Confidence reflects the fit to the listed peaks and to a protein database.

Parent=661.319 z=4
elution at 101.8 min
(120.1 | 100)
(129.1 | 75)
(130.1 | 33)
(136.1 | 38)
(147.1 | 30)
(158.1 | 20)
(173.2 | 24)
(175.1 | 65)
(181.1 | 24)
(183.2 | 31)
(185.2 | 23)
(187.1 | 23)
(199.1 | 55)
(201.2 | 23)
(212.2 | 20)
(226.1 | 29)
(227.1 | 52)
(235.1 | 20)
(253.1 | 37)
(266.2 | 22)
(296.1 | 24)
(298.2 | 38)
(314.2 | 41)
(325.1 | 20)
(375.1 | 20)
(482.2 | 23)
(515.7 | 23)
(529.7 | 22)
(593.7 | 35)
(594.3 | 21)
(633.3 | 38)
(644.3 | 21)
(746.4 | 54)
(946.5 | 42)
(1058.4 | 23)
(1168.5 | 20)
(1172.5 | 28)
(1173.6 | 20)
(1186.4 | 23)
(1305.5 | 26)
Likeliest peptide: HDADRVC[+57.0215]GFQFHPESILTTQGAR
Confidence: very likely, 90%
Could also be: nothing close
Modified residues: carbamidomethylation on C7 | Calculated mass: 2641.2456 Da | Matched intensity: 49% | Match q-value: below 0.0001 | From protein: Bifunctional protein TrpGD (trpGD, P00904) | Location: 159-181 | Species: Escherichia coli
Fragment matches: 175.1: y1 +R, 633.3: y6, 746.4: y7 +L, 946.5: y9 +SI, 1172.5: y11 +PE, 253.1: b2 +HD, 298.2: b5++ +ADR, 1058.4: b9, 529.7: b9++, 1186.4: b10 +Q, 593.7: b10++, 158.1: y1-NH3, 235.1: b2-H2O, 1168.5: b10-H2O, 296.1: a3, 1305.5: a11, 120.1: Imm-F, 1173.6: y11 isotope

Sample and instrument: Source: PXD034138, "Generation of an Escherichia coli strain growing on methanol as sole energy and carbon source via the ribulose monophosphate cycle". Species sampled: Escherichia coli. Conditions of this sample: material: cells. The protease here was trypsin. Acquisition instrument: Orbitrap Fusion Lumos. Fragment masses are of low resolution, good to about 0.5 m/z.